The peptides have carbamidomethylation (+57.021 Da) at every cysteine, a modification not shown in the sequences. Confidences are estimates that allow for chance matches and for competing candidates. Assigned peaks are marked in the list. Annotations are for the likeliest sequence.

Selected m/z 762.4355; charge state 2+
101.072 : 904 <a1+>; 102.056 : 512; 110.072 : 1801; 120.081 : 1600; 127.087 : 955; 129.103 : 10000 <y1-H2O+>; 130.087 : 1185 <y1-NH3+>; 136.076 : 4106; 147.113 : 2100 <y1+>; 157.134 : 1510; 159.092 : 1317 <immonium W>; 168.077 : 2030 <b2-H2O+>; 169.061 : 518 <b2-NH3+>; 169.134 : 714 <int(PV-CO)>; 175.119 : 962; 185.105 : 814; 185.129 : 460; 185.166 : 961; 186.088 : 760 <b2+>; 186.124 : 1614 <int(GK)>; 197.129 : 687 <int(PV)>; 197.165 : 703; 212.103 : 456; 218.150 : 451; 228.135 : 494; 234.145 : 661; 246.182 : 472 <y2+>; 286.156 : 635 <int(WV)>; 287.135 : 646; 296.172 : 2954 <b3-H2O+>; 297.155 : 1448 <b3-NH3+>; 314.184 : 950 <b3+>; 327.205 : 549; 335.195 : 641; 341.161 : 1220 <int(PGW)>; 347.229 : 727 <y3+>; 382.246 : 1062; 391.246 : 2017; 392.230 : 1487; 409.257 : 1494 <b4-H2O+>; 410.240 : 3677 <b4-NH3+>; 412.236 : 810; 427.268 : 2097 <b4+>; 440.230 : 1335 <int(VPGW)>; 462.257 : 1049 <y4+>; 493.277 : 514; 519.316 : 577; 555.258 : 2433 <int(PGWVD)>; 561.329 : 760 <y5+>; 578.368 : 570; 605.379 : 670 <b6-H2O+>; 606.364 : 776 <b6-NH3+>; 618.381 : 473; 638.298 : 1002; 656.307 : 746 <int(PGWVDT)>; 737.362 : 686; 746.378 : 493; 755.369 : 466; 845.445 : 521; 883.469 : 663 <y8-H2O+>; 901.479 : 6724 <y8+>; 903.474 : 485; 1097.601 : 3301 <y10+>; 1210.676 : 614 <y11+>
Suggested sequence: QGKLPVPGWVDTVK (0.99)
Calculated monoisotopic mass: 1522.8508 Da
Mass error: +3.7 ppm
Cleavages seen: 9 of 13
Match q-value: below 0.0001

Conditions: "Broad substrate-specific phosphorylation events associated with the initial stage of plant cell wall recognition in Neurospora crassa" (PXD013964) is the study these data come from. This one is from Neurospora crassa. Conditions of this sample: strain: FGSC 2489; genotype: wild type; medium: Vogel's salts, pre-grown on 2% sucrose; treatment: D-xylose; dose: 2 mM; time: 2 minute. Enzyme used for proteolysis: trypsin. The experiment used Q Exactive as its mass spectrometer.